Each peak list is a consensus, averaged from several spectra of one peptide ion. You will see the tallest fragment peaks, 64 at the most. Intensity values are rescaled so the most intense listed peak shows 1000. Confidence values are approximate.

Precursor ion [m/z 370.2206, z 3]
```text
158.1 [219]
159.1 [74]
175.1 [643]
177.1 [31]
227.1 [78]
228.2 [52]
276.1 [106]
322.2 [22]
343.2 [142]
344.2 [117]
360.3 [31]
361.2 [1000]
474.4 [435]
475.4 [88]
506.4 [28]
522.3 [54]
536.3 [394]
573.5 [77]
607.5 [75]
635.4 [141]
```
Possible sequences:
* GHVLEVIVSR (high, 90%)
PTMs: none | Elemental formula: C49H85N15O14 | Monoisotopic mass: 1107.6400 Da | Matched intensity: 82% | Backbone bonds with an ion: 4 of 9 | Order taken from the database: G1-E5, V8-S9
What each peak is: y3 361.2 | y1 175.1 | y4 474.4 | b5 536.3 | y1-NH3 158.1 | b6 635.4 | b3-H2O 276.1 | y4+i 475.4 | y5 573.5 | b2-H2O 177.1

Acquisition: Origin (species): Zea mays. Fragmented by HCD. Expect fragment mass errors of up to 0.5 m/z.